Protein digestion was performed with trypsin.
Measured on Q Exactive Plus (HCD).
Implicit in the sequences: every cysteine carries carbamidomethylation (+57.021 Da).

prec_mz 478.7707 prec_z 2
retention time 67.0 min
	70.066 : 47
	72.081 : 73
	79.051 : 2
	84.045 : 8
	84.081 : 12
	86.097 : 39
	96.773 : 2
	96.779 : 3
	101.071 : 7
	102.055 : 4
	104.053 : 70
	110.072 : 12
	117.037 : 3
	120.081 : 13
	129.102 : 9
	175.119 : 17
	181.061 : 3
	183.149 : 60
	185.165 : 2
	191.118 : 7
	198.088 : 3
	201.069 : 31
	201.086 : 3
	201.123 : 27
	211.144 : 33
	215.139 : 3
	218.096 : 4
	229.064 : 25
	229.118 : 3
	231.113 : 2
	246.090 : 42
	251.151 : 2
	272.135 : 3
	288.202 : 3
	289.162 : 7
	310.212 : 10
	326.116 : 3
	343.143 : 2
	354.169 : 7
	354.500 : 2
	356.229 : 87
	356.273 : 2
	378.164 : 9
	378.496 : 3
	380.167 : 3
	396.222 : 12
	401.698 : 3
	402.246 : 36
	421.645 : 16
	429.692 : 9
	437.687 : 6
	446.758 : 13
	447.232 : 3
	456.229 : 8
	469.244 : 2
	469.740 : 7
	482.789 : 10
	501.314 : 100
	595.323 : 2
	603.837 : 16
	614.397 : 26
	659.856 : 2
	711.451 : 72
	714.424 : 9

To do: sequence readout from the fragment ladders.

Precursor neutral mass is 955.527 Da (m/z 478.7707, charge state 2+).

y ions, from the C-terminus, starting at water plus a proton (19.018):
y1 175.119: +156.101 = R
y2 289.162: +114.043 = N
y3 402.246: +113.084 = L/I
y4 501.314: +99.068 = V
y5 614.397: +113.083 = L/I
y6 711.451: +97.054 = P
Last y ion to MH+: 245.08 = a gap that fits M + N (order open)

The b series goes from the N-terminus, and its starting value is a proton (1.007):
b2 246.090: +245.083 = a gap that fits M + N (order open)
b3 343.143: +97.053 = P
b4 456.229: +113.086 = L/I

Sequence with mass gaps: <245.083>PLVLNR. L stands for leucine or isoleucine, which have the same mass.

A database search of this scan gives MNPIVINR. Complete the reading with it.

245.083 Da is MN, whose residues add up to 245.083.
Total: 955.527 Da calculated, 955.527 Da from the precursor.

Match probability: 99%
Peak assignments:
| m/z | ion |
|---|---|
| 70.066 | immonium P |
| 72.081 | immonium V |
| 86.097 | immonium L/I |
| 104.053 | immonium M |
| 175.119 | y1 |
| 183.149 | PI-CO internal |
| 211.144 | PI internal |
| 218.096 | a2 |
| 229.064 | b2-NH3 |
| 246.090 | b2 |
| 272.135 | y2-NH3 |
| 289.162 | y2 |
| 310.212 | PIV internal |
| 326.116 | b3-NH3 |
| 343.143 | b3 |
| 356.229 | y6^2 |
| 402.246 | y3 |
| 456.229 | b4 |
| 501.314 | y4 |
| 614.397 | y5 |
| 711.451 | y6 |